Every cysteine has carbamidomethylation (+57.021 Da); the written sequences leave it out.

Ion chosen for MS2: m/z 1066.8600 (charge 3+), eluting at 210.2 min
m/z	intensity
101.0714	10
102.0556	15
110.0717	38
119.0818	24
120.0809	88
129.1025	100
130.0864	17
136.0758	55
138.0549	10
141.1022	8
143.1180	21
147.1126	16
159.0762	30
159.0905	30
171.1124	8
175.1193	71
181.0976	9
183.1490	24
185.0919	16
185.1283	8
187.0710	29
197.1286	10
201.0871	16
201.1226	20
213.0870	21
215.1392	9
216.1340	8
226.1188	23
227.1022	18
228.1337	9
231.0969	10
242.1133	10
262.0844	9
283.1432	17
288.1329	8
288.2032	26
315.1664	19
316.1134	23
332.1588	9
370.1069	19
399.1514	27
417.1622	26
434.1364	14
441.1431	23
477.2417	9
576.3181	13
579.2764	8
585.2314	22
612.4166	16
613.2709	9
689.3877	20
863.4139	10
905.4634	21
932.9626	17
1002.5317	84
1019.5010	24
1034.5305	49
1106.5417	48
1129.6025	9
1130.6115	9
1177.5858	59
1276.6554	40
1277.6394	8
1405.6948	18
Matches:
- DAETWFLSKTEELNKEVASNSELVQSSR at M+1 (confidence 90%)
PTMs: none
Monoisotopic mass: 3196.5524 Da
Cleavages seen: 13 of 27
Protein match: Keratin, type I cytoskeletal 16 (KRT16, P08779)
Protein positions: 303-330
Protein's organism: Homo sapiens
Identified fragments: 101.0714 imm(Q), 102.0556 imm(E), 120.0809 imm(F), 143.1180 int. VA-28, 159.0762 a2, 159.0905 imm(W), 171.1124 int. VA, 175.1193 y1, 187.0710 b2, 201.0871 int. AE, 201.1226 int. LS, 213.0870 int. ET-18, 216.1340 int. SK, 228.1337 int. LN, 231.0969 int. ET, 288.1329 int. TW, 315.1664 int. VQS, 316.1134 b3, 332.1588 y3-17, 399.1514 b4-18, 417.1622 b4, 477.2417 y4, 576.3181 y5, 585.2314 b5-18, 689.3877 y6, 905.4634 y8, 1019.5010 y9, 1106.5417 y10, 1177.5858 y11, 1276.6554 y12, 1405.6948 y13

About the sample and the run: Species of origin: Homo sapiens. Experimental condition: strain: HUVEC (primary human umbilical vein endothelial cells); material: endothelial cells; treatment: interleukin 1-beta; extract: cytoplasmic fraction; method: Q Exactive, data-dependent acquisition, label-free. enzyme=trypsin. Peptide fragmentation: HCD.